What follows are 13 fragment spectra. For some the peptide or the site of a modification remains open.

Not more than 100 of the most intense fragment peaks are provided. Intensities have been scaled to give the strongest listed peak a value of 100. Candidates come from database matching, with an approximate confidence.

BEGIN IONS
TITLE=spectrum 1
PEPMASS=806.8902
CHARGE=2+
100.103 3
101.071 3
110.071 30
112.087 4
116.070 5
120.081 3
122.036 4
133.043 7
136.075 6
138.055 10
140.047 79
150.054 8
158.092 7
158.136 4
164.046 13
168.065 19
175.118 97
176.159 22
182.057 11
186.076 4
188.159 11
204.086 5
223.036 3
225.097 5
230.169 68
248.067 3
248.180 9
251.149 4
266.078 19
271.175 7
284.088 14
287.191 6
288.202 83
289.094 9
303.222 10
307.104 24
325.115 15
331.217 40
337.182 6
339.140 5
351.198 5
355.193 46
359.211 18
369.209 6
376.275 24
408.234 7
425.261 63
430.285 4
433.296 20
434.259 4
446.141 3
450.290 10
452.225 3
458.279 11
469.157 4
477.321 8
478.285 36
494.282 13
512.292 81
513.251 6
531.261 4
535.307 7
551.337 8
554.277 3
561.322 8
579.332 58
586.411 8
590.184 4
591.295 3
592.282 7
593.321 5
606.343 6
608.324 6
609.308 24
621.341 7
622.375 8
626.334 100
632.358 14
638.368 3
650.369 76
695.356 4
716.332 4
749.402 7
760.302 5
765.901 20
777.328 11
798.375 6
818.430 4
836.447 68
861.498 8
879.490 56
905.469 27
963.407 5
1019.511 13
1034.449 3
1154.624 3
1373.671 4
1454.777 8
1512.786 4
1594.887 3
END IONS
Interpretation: (tmt)-TFTAWC(triox)NSHLR
How sure: fairly high
Mods: a TMT 6/10/11-plex tag on the N-terminus and trioxidation on C6 | Calculated mass: 1611.7667 Da | Stretches of unproven order: none
Peak identities: Imm-H (110.071); Imm-R-NH3 (112.087); Imm-F (120.081); y1-NH3 (158.092); y1 (175.118); SH internal (225.097); tag ion (230.169); HL internal (251.149); y2-NH3 (271.175); y2 (288.202); a1 (303.222); b1 (331.217); NSH internal (339.140); y3-NH3 (408.234); y3 (425.261); a2 (450.290); NSHL internal (452.225); b2 (478.285); y4-H2O (494.282); y4 (512.292); a3 (551.337); b3-H2O (561.322); b3 (579.332); y5-H2O (608.324); y5-NH3 (609.308); a4 (622.375); y5 (626.334); b4-H2O (632.358); b4 (650.369); y6-NH3 (760.302); y6 (777.328); precursor-NH3 2+ (798.375); b5-H2O (818.430); b5 (836.447); y7 (963.407); y8 (1034.449)

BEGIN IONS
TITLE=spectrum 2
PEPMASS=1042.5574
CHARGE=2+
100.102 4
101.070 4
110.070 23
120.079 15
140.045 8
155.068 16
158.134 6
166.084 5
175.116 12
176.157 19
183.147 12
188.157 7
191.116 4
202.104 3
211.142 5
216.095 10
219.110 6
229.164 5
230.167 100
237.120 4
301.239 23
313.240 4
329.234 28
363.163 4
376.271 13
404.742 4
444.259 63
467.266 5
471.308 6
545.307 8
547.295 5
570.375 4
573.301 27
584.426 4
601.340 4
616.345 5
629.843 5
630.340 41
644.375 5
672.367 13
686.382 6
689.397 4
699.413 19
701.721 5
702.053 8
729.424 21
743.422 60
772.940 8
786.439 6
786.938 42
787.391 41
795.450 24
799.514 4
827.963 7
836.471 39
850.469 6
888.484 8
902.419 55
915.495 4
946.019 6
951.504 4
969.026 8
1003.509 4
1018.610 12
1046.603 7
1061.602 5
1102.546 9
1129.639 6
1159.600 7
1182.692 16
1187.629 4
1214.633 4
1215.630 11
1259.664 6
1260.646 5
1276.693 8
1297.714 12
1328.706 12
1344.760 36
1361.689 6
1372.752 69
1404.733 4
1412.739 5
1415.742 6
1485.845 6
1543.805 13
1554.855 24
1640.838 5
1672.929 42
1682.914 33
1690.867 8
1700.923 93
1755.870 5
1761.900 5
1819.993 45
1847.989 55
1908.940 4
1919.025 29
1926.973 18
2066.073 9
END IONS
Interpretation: (tmt)-VDEVDDK(tmt)LLSQFAF
How sure: fairly high
Mods: a TMT 6/10/11-plex tag on the N-terminus and a TMT 6/10/11-plex tag on K7 | Calculated mass: 2083.1243 Da | Stretches of unproven order: none
Peak identities: Imm-Q (101.070); Imm-F (120.079); y1 (166.084); SQ internal (216.095); y2-H2O (219.110); tag ion (230.167); y2 (237.120); a1 (301.239); b1 (329.234); SQF internal (363.163); b2 (444.259); a3 (545.307); b3 (573.301); K(tmt)LL internal (584.426); b7 2+ (630.340); a4 (644.375); b4 (672.367); b9 2+ (743.422); b10 2+ (786.938); b5 (787.391); b6 (902.419); b12-H2O 2+ (915.495); b13-NH3 2+ (951.504); y8 (1182.692); b7 (1259.664); y9 (1297.714); a8 (1344.760); b8 (1372.752); y10 (1412.739); b9 (1485.845); b10-H2O (1554.855); y12 (1640.838); a11 (1672.929); b11-H2O (1682.914); b11 (1700.923); y13 (1755.870); a12 (1819.993); b12 (1847.989); b13 (1919.025)

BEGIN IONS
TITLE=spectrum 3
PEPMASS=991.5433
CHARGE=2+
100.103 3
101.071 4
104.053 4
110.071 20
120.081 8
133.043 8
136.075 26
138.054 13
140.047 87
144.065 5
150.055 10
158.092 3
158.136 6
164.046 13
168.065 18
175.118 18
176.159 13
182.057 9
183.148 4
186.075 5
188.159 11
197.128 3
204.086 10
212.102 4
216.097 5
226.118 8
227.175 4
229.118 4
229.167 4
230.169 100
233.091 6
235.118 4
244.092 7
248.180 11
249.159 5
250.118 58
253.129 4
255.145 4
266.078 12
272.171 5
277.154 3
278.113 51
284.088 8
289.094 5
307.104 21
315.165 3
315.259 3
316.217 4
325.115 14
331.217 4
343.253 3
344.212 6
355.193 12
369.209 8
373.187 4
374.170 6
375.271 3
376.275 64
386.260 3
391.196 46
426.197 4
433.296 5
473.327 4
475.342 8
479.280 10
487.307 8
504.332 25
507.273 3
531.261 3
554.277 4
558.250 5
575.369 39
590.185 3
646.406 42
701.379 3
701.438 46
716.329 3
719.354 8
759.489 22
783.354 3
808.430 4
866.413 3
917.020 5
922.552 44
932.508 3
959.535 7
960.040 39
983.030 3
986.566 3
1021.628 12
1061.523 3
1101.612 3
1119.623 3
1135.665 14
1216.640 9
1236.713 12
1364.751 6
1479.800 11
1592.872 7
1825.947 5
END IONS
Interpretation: none found

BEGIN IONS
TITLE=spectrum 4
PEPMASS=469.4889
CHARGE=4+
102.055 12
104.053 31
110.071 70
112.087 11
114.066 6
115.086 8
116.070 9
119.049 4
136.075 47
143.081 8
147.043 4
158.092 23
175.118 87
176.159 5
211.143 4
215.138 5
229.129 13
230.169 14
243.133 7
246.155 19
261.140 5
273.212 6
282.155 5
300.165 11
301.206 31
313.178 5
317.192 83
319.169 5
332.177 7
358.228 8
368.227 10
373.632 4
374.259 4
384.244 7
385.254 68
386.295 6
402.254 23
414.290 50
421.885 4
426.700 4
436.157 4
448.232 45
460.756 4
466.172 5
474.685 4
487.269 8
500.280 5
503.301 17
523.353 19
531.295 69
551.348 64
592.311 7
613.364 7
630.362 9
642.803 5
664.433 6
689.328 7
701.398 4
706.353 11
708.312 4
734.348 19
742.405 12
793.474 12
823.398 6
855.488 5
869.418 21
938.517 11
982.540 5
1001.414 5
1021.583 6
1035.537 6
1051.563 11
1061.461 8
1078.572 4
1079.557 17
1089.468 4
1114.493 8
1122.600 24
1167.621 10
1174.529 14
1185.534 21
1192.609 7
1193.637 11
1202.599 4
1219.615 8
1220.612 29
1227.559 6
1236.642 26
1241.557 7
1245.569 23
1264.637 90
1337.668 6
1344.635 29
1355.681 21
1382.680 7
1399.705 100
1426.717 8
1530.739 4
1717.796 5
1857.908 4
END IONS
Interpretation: unknown

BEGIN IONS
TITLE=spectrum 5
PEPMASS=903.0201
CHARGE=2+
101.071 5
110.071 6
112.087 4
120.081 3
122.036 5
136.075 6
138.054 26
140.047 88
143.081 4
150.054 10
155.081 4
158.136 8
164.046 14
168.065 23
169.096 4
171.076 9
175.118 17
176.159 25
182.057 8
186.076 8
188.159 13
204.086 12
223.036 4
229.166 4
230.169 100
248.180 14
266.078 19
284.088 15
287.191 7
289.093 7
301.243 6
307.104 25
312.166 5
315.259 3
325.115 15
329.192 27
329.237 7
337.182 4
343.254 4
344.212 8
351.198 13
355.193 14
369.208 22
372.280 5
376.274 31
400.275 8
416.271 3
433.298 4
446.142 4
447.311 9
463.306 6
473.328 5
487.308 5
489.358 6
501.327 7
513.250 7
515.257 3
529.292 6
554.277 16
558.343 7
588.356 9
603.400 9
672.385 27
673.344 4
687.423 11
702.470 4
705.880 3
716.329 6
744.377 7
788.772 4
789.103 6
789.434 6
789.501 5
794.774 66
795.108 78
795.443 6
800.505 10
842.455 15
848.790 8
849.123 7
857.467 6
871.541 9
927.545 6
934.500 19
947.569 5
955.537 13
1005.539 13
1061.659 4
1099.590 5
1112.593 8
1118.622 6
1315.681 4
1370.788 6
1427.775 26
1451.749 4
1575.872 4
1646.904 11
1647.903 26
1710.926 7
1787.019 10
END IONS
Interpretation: (tmt)-NGQSGALSASVNLK(tmt) via the M+1 peak
How sure: fairly high
Mods: a TMT 6/10/11-plex tag on the N-terminus and a TMT 6/10/11-plex tag on K14 | Calculated mass: 1803.0256 Da | Stretches of unproven order: G2-Q3, S4-G5, S8-A9
Peak identities: Imm-Q (101.071); tag ion (230.169); b1 (344.212); y1 (376.274); y2 (489.358); b3 (529.292); y3 (603.400); b5 (673.344); y4 (702.470); b6 (744.377); y5 (789.501); b7 (857.467); y7 (947.569); b12 (1315.681)
Probably mixed in: (tmt)-VSATVIAPSGTESK(tmt)/2 at m/z 903.02, with b2 (416.271); y2 (463.306); b3 (487.308); b4 (588.356); b5 (687.423); b6 (800.505); b7 (871.541); y7 (934.500); y8 (1005.539); y9 (1118.622)

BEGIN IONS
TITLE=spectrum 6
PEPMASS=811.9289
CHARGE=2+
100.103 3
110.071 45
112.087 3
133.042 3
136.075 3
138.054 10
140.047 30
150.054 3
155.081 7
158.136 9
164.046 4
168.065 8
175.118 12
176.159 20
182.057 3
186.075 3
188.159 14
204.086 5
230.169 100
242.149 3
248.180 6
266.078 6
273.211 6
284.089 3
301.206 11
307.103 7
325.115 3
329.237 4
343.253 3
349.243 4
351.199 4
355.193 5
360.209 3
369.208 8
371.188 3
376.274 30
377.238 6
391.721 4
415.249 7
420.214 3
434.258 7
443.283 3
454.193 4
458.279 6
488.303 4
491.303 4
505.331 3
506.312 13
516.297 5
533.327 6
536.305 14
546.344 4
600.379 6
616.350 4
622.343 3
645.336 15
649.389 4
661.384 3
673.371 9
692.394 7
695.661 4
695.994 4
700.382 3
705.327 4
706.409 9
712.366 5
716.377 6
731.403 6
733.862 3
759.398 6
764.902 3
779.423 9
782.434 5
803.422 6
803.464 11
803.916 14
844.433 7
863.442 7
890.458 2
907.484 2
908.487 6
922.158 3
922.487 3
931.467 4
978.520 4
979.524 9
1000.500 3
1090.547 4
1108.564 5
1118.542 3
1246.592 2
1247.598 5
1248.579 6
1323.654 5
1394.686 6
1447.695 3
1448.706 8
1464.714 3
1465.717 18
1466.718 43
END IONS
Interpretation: (tmt)-FGVQSDHMDK(tmt) via the M+1 peak
How sure: fairly high
Mods: a TMT 6/10/11-plex tag on the N-terminus and a TMT 6/10/11-plex tag on K10 | Calculated mass: 1620.8336 Da | Stretches of unproven order: S5-D6
Peak identities: Imm-H (110.071); tag ion (230.169); a1 (349.243); y1 (376.274); b1 (377.238); b2 (434.258); y2 (491.303); a3 (505.331); b3 (533.327); y3 (622.343); b4 (661.384); y4 (759.398); b6 (863.442); b7 (1000.500)

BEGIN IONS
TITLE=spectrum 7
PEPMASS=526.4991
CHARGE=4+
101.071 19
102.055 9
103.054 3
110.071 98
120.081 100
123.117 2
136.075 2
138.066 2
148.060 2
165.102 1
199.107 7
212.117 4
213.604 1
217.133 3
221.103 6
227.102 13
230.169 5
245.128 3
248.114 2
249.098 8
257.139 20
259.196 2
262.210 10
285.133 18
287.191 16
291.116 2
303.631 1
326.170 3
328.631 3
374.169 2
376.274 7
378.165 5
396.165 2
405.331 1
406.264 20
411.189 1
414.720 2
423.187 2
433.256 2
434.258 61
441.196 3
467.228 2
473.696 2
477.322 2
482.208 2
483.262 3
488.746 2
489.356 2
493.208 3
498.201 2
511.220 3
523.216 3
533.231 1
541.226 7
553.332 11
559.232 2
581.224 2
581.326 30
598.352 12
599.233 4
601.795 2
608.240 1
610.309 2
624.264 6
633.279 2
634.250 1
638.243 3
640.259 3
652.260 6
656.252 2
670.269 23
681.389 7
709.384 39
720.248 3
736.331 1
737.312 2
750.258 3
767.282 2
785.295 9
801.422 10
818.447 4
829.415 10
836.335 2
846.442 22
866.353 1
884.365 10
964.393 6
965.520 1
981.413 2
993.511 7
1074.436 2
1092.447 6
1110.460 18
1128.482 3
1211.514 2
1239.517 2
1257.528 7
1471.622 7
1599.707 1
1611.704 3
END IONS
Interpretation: (tmt)-GFFQHFPEVDASLVNE and a potassium ion in place of a proton (+37.956 Da), position not fixed by the fragments
How sure: fairly high
Peak identities: Imm-Q (101.071); Imm-E (102.055); Imm-H (110.071); Imm-F (120.081); y1 (148.060); PE-CO internal (199.107); FP-CO internal (217.133); PE internal (227.102); tag ion (230.169); FP internal (245.128); HF-CO internal (257.139); a1 (259.196); HF internal (285.133); b1 (287.191); PEV internal (326.170); FPE internal (374.169); a2 (406.264); b5-H2O 2+ (414.720); b2 (434.258); b6-NH3 2+ (488.746); a3 (553.332); b3 (581.326); b8-NH3 2+ (601.795); b8 2+ (610.309); a4 (681.389); b4 (709.384); b10 2+ (736.331); a5 (818.447); b5-NH3 (829.415); b5 (846.442); y8 (884.365); a6 (965.520); b6 (993.511); y10-H2O (1092.447); y10 (1110.460); y11-H2O (1239.517); y11 (1257.528); b12-H2O (1611.704)

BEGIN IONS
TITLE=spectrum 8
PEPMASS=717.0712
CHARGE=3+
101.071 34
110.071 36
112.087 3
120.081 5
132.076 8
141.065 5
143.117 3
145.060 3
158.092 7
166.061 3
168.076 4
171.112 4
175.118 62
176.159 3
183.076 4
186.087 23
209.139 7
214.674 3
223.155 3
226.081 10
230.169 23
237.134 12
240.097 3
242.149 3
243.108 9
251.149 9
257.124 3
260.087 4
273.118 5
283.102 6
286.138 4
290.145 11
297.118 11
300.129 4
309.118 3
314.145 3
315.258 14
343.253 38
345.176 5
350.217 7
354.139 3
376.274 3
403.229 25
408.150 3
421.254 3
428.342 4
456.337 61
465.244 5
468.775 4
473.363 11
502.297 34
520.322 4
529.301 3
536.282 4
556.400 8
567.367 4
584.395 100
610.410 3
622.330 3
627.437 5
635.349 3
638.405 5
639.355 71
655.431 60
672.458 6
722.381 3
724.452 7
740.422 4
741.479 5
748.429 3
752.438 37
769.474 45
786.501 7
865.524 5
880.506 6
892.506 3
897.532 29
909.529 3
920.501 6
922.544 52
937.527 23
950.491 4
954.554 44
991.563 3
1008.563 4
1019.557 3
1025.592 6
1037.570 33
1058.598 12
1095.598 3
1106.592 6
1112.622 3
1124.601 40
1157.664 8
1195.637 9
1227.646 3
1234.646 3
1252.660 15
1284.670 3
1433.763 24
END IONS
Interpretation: (tmt)-IIQANQGASN(deam)GIIHVIDR
How sure: high
Mods: a TMT 6/10/11-plex tag on the N-terminus and deamidation on N10 | Calculated mass: 2148.1854 Da | Stretches of unproven order: none
Peak identities: Imm-Q (101.071); Imm-H (110.071); Imm-R-NH3 (112.087); GI-CO internal (143.117); y1-NH3 (158.092); GI internal (171.112); y1 (175.118); AN internal (186.087); HV-CO internal (209.139); IH-CO internal (223.155); tag ion (230.169); HV internal (237.134); IQ internal (242.149); NQ internal (243.108); IH internal (251.149); QGA internal (257.124); SN(deam)G internal (260.087); y2-NH3 (273.118); N(deam)GI internal (286.138); y2 (290.145); NQG internal (300.129); QAN internal (314.145); a1 (315.258); b1 (343.253); IHV internal (350.217); y3 (403.229); GIIH internal (421.254); a2 (428.342); b2 (456.337); HVID internal (465.244); y4 (502.297); a3 (556.400); b3-NH3 (567.367); b3 (584.395); y5-NH3 (622.330); a4 (627.437); b4-NH3 (638.405); y5 (639.355); b4 (655.431); a5 (741.479); y6 (752.438); b5 (769.474); y7 (865.524); b6-NH3 (880.506); b6 (897.532); y8 (922.544); b7-NH3 (937.527); b7 (954.554); b8-NH3 (1008.563); y9-H2O (1019.557); b8 (1025.592); y9 (1037.570); b9-NH3 (1095.598); y10-H2O (1106.592); b9 (1112.622); y10 (1124.601); y11 (1195.637); b10 (1227.646); y12-H2O (1234.646); y12 (1252.660); b11 (1284.670)

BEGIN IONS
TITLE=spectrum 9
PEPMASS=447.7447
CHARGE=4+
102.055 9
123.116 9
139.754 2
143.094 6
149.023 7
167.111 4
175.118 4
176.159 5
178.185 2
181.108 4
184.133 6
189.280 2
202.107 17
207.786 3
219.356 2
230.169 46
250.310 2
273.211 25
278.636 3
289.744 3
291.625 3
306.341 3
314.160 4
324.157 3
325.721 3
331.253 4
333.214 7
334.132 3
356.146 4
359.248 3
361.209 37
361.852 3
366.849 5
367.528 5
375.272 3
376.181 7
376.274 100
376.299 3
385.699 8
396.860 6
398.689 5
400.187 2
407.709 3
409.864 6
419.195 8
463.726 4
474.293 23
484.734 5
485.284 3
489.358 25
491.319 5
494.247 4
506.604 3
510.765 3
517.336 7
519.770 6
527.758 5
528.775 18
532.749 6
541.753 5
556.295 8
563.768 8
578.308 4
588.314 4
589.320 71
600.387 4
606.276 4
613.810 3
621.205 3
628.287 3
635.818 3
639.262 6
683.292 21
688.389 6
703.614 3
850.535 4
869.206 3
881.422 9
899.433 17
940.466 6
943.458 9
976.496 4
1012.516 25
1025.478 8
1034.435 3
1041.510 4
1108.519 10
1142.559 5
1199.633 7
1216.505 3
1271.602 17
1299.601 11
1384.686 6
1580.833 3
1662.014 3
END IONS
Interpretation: (tmt)-MLDVLETTEIK(tmt) + a calcium ion in place of two protons (+37.947 Da) (site open)
How sure: fairly high
Peak identities: Imm-E (102.055); tag ion (230.169); a1 (333.214); y1-NH3 (359.248); b1 (361.209); y1 (376.274); b2 (474.293); y2 (489.358); y6 2+ (494.247); b3 (589.320); y3-H2O (600.387); b4 (688.389); y8 (1199.633); a9 (1271.602); b9 (1299.601)

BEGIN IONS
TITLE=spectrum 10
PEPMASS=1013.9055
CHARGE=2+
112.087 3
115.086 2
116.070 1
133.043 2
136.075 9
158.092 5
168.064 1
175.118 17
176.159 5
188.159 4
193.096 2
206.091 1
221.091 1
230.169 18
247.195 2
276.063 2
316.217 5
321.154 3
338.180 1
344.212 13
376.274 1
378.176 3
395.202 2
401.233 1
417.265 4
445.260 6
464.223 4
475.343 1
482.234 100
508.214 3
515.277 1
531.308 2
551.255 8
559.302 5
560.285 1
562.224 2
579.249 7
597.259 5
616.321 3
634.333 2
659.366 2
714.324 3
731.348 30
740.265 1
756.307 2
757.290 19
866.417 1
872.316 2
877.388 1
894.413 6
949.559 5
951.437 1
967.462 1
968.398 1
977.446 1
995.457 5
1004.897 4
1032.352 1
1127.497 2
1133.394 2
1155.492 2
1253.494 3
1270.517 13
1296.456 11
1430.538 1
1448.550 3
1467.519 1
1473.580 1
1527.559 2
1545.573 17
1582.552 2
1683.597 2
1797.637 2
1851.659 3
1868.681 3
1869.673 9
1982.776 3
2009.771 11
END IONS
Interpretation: (tmt)-NTNGDYTC(cam)DC(cam)N(deam)SGYR
How sure: high
Mods: a TMT 6/10/11-plex tag on the N-terminus, carbamidomethylation on C8, carbamidomethylation on C10 and deamidation on N11 | Calculated mass: 2025.7996 Da | Stretches of unproven order: none
Peak identities: Imm-R-NH3 (112.087); Imm-C(cam) (133.043); Imm-Y (136.075); y1-NH3 (158.092); y1 (175.118); GY-CO internal (193.096); GY internal (221.091); tag ion (230.169); C(cam)D internal (276.063); a1 (316.217); y2-NH3 (321.154); y2 (338.180); b1 (344.212); y3-NH3 (378.176); y3 (395.202); a2 (417.265); b2 (445.260); y4-H2O (464.223); y4 (482.234); a3 (531.308); b3 (559.302); y5-H2O (579.249); y5 (597.259); b4 (616.321); b5-NH3 (714.324); b5 (731.348); y6-NH3 (740.265); y6 (757.290); a6 (866.417); y7 (872.316); b6-NH3 (877.388); b6 (894.413); a7 (967.462); b7-H2O (977.446); b7 (995.457); precursor-H2O 2+ (1004.897); y8 (1032.352); a8 (1127.497); y9 (1133.394); b8 (1155.492); b9-NH3 (1253.494); b9 (1270.517); y10 (1296.456); b10 (1430.538); b11-H2O (1527.559); b11 (1545.573); y13 (1582.552); y14 (1683.597)

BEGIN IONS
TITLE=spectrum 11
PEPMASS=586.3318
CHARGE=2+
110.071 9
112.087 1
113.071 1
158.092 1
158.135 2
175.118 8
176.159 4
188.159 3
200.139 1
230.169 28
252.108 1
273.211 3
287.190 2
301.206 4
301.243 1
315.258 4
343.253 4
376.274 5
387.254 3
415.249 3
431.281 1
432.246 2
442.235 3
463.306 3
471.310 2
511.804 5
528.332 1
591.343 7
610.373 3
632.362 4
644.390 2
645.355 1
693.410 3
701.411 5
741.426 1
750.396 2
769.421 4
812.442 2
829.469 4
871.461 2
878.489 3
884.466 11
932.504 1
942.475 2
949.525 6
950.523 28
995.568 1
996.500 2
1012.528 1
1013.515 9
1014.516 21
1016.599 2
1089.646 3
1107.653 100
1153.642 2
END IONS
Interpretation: (tmt)-AMLSHNIR via the M+1 peak
How sure: fairly high
Mods: a TMT 6/10/11-plex tag on the N-terminus | Calculated mass: 1169.6542 Da | Stretches of unproven order: L3-S4
Peak identities: Imm-H (110.071); Imm-R-NH3 (112.087); y1-NH3 (158.092); y1 (175.118); tag ion (230.169); a1 (273.211); b1 (301.206); b2 (432.246); b6 2+ (442.235); b4 (632.362); a5 (741.426); b5 (769.421)

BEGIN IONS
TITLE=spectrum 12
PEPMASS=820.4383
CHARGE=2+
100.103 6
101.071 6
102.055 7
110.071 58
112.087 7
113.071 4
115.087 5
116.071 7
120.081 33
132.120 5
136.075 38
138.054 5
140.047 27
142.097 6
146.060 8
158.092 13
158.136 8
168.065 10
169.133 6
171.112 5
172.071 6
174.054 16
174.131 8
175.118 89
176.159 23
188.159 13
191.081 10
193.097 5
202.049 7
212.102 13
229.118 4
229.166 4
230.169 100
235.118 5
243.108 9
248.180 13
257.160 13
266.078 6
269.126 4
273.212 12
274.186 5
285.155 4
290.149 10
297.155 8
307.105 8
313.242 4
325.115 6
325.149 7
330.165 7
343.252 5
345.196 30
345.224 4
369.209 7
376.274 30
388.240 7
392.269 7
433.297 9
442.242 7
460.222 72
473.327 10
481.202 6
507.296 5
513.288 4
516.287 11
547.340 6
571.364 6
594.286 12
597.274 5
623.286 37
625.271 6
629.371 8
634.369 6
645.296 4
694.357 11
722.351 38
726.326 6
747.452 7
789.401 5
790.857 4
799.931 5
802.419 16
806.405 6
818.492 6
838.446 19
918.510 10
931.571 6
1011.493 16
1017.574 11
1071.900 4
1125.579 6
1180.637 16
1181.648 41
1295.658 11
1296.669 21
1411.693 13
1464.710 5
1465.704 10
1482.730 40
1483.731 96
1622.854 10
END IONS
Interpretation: (tmt)-DDYVVW(kyn)IGNAVR
How sure: fairly high
Mods: a TMT 6/10/11-plex tag on the N-terminus and oxidation to kynurenine on W6 | Calculated mass: 1638.8569 Da | Stretches of unproven order: V5-W6, G8-N9
Peak identities: Imm-R-NH3 (112.087); Imm-Y (136.075); y1-NH3 (158.092); y1 (175.118); tag ion (230.169); GNA internal (243.108); y2-NH3 (257.160); y2 (274.186); IGN internal (285.155); b1 (345.196); y3 (345.224); y4-NH3 (442.242); b2 (460.222); y5 (516.287); b3 (623.286); y6 (629.371); a4 (694.357); b4 (722.351); y7-NH3 (802.419); y8 (918.510); b6 (1011.493); y9 (1017.574); y10 (1180.637)

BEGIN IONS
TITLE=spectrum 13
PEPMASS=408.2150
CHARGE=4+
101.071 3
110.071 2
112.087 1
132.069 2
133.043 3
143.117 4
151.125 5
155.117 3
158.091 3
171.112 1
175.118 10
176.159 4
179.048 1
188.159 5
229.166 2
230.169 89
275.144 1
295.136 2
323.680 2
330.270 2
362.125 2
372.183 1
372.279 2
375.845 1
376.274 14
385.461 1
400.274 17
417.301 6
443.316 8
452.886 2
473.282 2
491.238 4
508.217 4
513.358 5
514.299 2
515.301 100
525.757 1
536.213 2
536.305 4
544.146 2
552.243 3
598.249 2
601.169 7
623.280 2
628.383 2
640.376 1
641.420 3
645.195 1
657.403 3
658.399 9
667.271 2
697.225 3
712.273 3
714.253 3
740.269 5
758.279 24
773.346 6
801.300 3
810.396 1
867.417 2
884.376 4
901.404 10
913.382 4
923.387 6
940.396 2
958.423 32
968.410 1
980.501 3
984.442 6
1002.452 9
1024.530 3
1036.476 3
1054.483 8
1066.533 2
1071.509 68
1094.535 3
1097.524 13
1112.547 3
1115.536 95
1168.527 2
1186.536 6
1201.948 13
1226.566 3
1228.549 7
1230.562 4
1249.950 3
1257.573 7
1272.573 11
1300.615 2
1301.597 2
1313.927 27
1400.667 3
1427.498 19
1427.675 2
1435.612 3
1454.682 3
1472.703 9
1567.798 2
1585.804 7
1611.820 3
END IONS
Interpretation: not identified

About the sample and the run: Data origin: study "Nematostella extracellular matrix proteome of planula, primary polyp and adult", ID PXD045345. The sample was prepared from Nematostella vectensis. Enzyme: trypsin. MS instrument: Q Exactive.